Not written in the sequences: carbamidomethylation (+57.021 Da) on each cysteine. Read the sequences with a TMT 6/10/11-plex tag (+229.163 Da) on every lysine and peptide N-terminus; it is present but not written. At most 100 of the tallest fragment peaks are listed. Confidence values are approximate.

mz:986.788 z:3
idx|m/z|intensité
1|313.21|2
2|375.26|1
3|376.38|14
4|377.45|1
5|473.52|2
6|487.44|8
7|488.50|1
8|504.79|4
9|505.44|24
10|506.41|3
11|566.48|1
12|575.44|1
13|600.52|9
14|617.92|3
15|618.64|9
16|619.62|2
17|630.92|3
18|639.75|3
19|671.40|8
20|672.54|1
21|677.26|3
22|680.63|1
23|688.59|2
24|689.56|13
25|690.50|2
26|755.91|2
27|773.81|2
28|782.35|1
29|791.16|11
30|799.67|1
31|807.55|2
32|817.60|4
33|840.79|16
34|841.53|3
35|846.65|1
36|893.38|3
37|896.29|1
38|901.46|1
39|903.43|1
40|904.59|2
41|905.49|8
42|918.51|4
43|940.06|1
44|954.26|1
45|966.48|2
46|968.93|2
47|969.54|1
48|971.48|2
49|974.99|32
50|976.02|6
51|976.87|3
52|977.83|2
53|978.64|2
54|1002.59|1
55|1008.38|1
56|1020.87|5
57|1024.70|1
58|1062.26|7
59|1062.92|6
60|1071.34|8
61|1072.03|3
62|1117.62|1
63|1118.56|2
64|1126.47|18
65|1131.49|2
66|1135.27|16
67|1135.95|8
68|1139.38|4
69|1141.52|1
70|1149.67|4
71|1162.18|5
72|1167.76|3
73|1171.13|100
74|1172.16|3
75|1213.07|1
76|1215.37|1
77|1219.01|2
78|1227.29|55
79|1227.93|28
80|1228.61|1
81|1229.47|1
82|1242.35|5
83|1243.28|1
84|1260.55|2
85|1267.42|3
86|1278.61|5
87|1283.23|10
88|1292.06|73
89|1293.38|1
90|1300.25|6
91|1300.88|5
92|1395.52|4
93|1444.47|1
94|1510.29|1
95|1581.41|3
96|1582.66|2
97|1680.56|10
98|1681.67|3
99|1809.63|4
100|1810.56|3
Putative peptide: NADM(ox)SEDMQQDAVECATQALEK
Assignment confidence: 0.99
PTMs: oxidation on M4
Formula: C113[13C]8H198N30[15N]2O47S3
Monoisotopic mass: 2957.3458 Da
Backbone bonds with an ion: 12 of 21
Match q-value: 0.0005
Organism: Sparus aurata
Neutral mass: 2957.342 Da
Identified fragments: 376.38 y1; 377.45 y1 isotope; 487.44 y2-H2O; 488.50 y2-H2O isotope; 505.44 y2; 506.41 y2 isotope; 600.52 y3-H2O; 618.64 y3; 619.62 y3 isotope; 677.26 b4; 689.56 y4; 690.50 y4 isotope; 791.16 b12++; 817.60 y5; 840.79 b13++; 893.38 b6; 905.49 b14++; 918.51 y6; 1126.47 b18-H2O++; 1135.27 b18++; 1149.67 y8; 1162.18 b19-H2O++; 1171.13 b19++; 1227.29 b20++; 1278.61 y9; 1283.23 b21-H2O++; 1292.06 b21++; 1395.52 b10

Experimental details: Material from Sparus aurata was analysed. Digestion protease: trypsin. The fragments were produced by CID. Expect fragment mass errors of up to 0.5 m/z.